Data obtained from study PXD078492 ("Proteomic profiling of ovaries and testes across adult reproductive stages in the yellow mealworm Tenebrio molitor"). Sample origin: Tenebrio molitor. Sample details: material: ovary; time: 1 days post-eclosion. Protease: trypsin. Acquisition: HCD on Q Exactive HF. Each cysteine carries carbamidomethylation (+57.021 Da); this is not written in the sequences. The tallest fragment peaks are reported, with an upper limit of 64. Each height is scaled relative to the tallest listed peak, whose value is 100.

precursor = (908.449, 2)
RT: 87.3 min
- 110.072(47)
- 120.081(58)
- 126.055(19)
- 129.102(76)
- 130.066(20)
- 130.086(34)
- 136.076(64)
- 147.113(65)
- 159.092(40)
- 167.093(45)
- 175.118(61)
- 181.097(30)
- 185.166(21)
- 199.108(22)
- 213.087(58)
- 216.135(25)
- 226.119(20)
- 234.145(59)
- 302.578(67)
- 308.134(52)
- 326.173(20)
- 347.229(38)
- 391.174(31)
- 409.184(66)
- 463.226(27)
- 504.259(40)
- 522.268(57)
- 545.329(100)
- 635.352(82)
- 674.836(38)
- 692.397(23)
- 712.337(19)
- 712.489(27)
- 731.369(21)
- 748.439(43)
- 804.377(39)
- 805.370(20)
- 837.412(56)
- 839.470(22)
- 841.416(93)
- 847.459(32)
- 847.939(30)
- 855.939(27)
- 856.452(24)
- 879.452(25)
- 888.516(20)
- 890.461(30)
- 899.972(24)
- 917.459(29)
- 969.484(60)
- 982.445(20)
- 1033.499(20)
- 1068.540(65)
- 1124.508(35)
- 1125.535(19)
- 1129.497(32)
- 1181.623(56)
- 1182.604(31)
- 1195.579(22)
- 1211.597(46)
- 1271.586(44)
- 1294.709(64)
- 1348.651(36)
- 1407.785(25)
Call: AAPDIHNEEFFPTLSK
ID confidence: almost certain
Could also be: -
Calculated monoisotopic mass: 1814.8839 Da
Source protein: Uncharacterized protein (GEV33_008379, A0A8J6HHP4)
Location: 173-188
Taxon: Tenebrio molitor
Precursor neutral mass: 1814.883 Da
Stretches of unproven order: P3-D4, N7-E9, P12-T13
What each peak is: 147.11 y1, 234.15 y2, 347.23 y3, 545.33 y5, 692.40 y6, 839.47 y7, 1211.60 y10, 1348.65 y11, 674.84 y11²⁺, 731.37 y12²⁺, 837.41 y14²⁺, 1124.51 b10, 129.10 y1-H2O, 130.09 y1-NH3, 216.14 y2-H2O, 326.17 int(PDI), 110.07 H immonium, 120.08 F immonium